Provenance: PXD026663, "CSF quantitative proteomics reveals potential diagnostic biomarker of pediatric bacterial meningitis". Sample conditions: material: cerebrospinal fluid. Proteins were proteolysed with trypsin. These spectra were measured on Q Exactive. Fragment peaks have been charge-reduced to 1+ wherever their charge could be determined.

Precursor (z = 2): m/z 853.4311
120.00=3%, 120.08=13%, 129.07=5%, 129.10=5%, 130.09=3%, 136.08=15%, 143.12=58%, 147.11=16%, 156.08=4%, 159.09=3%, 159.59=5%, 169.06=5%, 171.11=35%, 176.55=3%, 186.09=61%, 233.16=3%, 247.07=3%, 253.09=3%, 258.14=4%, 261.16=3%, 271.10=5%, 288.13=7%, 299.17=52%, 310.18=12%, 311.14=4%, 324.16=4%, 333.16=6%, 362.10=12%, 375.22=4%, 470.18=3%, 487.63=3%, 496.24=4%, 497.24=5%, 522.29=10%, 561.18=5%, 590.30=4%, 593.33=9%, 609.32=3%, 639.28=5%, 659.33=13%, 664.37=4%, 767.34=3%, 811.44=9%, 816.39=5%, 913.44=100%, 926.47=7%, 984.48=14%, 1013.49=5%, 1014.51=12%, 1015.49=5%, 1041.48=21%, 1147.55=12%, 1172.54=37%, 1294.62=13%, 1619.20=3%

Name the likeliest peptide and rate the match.
- GQLIFYAPPEWEQK: confident, 99%

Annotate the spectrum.
  120.08 imm. F
  129.10 y1-H2O
  130.09 y1-NH3
  136.08 imm. Y
  147.11 y1
  159.09 imm. W
  169.06 b2-NH3
  186.09 b2
  233.16 IF-CO internal
  258.14 y2-NH3
  261.16 IF internal
  299.17 b3
  311.14 FY internal
  324.16 PPE internal
  590.30 y4
  639.28 PPEWE internal
  767.34 PPEWEQ internal
  816.39 y6
  913.44 y7
  984.48 y8
  1147.55 y9
  1294.62 y10

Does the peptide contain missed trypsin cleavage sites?
There are none.

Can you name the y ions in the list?
y1, y4, y6, y7, y8, y9 and y10.

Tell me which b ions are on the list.
b2 and b3.

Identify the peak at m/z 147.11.
m/z 147.11, ion y1, the last residue (K), charge 1+.